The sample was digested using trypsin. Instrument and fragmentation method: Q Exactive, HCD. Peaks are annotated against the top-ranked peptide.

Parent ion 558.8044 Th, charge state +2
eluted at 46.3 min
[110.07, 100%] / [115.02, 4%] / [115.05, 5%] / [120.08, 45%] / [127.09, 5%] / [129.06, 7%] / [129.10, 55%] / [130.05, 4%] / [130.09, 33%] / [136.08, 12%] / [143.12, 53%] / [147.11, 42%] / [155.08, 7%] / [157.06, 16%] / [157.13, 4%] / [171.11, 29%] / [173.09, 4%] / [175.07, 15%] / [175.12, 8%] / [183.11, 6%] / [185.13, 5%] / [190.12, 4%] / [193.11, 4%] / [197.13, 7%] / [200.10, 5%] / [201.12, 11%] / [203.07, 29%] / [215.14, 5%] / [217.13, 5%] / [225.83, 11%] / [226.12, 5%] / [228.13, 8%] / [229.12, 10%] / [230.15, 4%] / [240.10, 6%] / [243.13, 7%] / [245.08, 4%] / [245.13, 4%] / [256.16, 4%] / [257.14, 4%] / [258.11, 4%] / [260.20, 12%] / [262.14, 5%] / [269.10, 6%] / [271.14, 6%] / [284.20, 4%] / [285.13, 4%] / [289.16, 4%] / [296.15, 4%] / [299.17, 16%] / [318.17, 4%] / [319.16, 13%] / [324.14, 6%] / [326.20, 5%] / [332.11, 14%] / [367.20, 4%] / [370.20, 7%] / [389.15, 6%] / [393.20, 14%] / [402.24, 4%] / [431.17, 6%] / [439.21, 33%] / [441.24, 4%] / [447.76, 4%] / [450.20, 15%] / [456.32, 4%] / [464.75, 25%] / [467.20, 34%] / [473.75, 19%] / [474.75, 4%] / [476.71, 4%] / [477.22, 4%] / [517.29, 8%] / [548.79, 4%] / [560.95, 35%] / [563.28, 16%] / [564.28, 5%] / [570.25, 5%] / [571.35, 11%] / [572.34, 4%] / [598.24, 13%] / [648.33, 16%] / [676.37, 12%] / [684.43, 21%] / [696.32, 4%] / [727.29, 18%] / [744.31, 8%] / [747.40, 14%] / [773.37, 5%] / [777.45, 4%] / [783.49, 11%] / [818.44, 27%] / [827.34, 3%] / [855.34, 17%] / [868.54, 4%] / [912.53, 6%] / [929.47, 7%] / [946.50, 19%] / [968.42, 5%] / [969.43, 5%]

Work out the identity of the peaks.
- y1 +K, 147.11
- y2 +D, 262.14
- y3 +G, 319.16
- y4 +M, 450.20
- y5 +L, 563.28
- y6 +I, 676.37
- y7 +A, 747.40
- y8 +A, 818.44
- y9 +Q, 946.50
- y9++, 473.75
- b2 +AV, 171.11
- b3 +Q, 299.17
- b4 +A, 370.20
- b5 +A, 441.24
- y1-H2O, 129.10
- y1-NH3, 130.09
- y9-NH3, 929.47
- y9-H2O++, 464.75
- a2, 143.12
- int. AAI, 256.16
- int. QAA, 271.14

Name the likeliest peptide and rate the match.
1. AVQAAILMGDK, 99%